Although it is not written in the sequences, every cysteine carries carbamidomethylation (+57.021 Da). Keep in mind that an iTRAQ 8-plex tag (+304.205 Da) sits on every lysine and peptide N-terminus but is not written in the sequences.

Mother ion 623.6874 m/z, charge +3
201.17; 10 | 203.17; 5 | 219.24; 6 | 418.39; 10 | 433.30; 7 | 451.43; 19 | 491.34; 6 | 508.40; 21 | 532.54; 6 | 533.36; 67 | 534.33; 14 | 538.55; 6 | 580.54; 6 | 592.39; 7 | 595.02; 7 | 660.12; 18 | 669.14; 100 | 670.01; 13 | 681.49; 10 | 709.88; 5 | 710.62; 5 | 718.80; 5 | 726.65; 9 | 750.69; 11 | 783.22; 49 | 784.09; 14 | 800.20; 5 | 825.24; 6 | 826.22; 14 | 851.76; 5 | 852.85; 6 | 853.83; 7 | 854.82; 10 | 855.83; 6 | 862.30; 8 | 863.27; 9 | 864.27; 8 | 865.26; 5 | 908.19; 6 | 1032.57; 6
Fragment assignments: y1 +K (451.43) | y2 +E (580.54) | y3 +T (681.49) | y9++ (669.14) | y10++ +D (726.65) | b1 +L (418.39) | b2 +D (533.36) | b7++ (538.55) | b8++ +I (595.02) | b10++ +TE (709.88) | y1-H2O (433.30) | y9-H2O++ (660.12) | b2 isotope (534.33)
Best match: LDEREAGITEK (confident, 99%)
Calculated mass: 1868.0465 Da
Precursor mass error: -3.3 ppm
Intensity explained: 52%
Cleavages seen: 6 of 10

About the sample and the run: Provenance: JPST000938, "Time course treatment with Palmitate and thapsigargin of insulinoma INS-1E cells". The sample comes from Rattus rattus. Sample conditions: material: INS-1E insulinoma cells; strain: INS-1E. Digest: trypsin. Note that the data were acquired on LTQ Orbitrap Velos with CID fragmentation. The fragment scans are low resolution (about ±0.5 m/z).